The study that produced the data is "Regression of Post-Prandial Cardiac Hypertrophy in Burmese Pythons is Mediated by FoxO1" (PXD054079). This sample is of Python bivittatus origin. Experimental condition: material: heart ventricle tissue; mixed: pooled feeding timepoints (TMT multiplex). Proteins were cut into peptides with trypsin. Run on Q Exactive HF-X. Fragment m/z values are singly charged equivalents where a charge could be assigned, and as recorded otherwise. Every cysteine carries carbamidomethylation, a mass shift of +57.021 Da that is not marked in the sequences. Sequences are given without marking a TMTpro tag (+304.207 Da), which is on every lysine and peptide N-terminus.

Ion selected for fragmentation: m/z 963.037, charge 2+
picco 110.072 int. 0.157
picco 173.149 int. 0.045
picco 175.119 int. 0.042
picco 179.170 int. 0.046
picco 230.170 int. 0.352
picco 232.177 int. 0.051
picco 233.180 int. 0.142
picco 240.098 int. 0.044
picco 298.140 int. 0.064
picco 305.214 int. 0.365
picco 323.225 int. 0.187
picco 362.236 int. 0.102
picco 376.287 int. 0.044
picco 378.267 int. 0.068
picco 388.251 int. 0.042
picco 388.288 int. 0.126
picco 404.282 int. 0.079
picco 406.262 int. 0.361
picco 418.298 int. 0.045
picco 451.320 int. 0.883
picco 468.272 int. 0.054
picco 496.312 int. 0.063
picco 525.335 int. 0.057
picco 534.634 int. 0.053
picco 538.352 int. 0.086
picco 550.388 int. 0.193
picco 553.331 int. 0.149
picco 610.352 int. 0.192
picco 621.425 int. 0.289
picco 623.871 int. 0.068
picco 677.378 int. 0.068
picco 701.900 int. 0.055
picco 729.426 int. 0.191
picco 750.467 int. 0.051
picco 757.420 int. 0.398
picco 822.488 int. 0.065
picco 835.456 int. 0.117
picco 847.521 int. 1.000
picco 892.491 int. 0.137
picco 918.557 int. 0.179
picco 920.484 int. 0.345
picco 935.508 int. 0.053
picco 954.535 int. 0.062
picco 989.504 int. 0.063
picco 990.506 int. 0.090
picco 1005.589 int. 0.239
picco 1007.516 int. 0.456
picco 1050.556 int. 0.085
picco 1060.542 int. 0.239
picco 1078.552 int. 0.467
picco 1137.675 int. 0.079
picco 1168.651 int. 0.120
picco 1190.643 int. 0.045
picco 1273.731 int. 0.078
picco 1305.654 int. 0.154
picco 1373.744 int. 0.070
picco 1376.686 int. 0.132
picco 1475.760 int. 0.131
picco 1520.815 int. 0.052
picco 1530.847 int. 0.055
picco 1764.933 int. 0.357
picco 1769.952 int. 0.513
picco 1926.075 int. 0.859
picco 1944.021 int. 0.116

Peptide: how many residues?
12 residues in total.

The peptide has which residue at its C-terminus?
Lysine (K)

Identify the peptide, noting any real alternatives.
1. TFGFYSAPEAVK, probability 0.99

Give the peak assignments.
298.14 int. APE, 305.21 cleaved tag, 378.27 a(1), 406.26 b(1), 451.32 y(1), 525.34 a(2), 550.39 y(2), 553.33 b(2), 610.35 b(3), 621.43 y(3), 729.43 a(4), 750.47 y(4), 757.42 b(4), 847.52 y(5), 892.49 a(5), 918.56 y(6), 920.48 b(5), 989.50 b(6)-H2O, 1005.59 y(7), 1007.52 b(6), 1050.56 a(7), 1060.54 b(7)-H2O, 1078.55 b(7), 1168.65 y(8)